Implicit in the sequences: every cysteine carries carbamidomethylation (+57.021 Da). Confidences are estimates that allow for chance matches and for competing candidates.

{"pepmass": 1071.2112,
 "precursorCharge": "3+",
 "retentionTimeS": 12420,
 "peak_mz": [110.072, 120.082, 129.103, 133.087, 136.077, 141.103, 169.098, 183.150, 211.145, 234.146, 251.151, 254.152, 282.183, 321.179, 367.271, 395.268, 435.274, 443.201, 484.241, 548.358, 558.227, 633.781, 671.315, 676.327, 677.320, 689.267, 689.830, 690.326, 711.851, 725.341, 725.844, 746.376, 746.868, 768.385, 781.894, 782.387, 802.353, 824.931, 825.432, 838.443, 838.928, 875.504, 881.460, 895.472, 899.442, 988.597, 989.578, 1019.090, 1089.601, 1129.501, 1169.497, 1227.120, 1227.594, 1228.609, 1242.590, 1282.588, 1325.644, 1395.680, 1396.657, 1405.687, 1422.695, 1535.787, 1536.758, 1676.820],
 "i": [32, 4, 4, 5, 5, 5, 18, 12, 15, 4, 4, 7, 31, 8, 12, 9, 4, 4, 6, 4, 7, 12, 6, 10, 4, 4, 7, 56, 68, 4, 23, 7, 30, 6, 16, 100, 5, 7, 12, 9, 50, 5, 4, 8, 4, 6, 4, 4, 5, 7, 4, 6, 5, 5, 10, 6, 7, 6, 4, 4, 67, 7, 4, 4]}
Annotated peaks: 234.146 = y2 +SK; 321.179 = y3 +S; 484.241 = y4 +Y; 899.442 = y8; 1325.644 = y12; 1422.695 = y13 +P; 711.851 = y13++; 1535.787 = y14 +L; 768.385 = y14++; 824.931 = y15++ +L; 211.145 = b2 +IP; 282.183 = b3 +A; 395.268 = b4 +I; 689.830 = b12++; 746.376 = b13++ +I; 781.894 = b14++ +A; 838.443 = b15++ +L; 129.103 = y1-H2O; 183.150 = a2; 367.271 = a4; 141.103 = int PA-CO; 169.098 = int PA; 251.151 = int LH; 435.274 = int LHIA; 110.072 = Imm-H; 136.077 = Imm-Y; 690.326 = b12++ isotope; 825.432 = y15++ isotope
Assignment: IPAICDMPTELHIALLPPSQNSNTLYSSK selected as M+1
P(correct): 0.90
Alternative assignments: none in contention
Calculated monoisotopic mass: 3209.6101 Da
Explained intensity: 54%
Cleavages seen: 13 of 28
From protein: Aldehyde oxidase (AOX1, Q06278)
Residues: 1238-1266
Species: Homo sapiens
Precursor neutral mass: 3210.612 Da (M+1 peak)

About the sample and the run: Sampled organism(s): Homo sapiens. The sample: method: Q Exactive, LC-MS/MS. Peptides were generated by digestion with trypsin. Frag. method: HCD.